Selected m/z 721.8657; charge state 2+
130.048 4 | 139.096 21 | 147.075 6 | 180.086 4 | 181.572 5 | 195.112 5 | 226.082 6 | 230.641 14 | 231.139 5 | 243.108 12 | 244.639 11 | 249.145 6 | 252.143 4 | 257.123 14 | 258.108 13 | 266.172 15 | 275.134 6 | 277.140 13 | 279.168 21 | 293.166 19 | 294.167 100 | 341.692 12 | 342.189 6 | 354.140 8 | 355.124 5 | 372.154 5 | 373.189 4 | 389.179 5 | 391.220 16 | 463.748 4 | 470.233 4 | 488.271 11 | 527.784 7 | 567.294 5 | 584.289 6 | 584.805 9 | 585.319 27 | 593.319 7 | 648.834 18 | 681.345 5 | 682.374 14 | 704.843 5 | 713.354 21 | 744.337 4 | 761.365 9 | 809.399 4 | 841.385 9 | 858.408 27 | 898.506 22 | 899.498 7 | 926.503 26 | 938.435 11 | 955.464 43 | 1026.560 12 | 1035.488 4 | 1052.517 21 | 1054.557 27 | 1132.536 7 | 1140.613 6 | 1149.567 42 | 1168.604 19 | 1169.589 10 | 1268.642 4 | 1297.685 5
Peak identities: b2 = 294.167, y8 = 955.464, y10 = 1149.567, b5 = 585.319, y7 = 858.408, b9 = 1054.557, b8 = 926.503, a8 = 898.506, p-NH3 2+ = 713.354, y9 = 1052.517, b10 = 1168.604, b11 2+ = 648.834, b3 = 391.220, a2 = 266.172, y2-H2O = 257.123, b6 = 682.374, b2-NH3 = 277.140, y2-NH3 = 258.108, int QN = 243.108, a9 = 1026.560, b6 2+ = 341.692, b4 = 488.271, y8-NH3 = 938.435, y6 = 761.365, b10 2+ = 584.805, y7-NH3 = 841.385, y10-NH3 = 1132.536, b9 2+ = 527.784, y1 = 147.075, y2 = 275.134, y3 = 389.179, int PPPFQ = 567.294, y3-NH3 = 372.154, int PP = 195.112, y1-NH3 = 130.048, y9-NH3 = 1035.488, int PFQ = 373.189, b8 2+ = 463.748, y6-NH3 = 744.337
Interpretation: RHPPPPPFQNQQ, probability 99%
Modified residues: none
Elemental formula: C65H95N21O17
Observed mass: 1441.717 Da

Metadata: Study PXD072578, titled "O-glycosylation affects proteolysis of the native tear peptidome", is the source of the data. This one is from Homo sapiens. Experimental condition: material: tear fluid; extract: endogenous peptides (10 kDa filtrate). A protease was not used on the sample before the peptides were measured. The instrument in this experiment was Orbitrap Eclipse; ions were fragmented by HCD.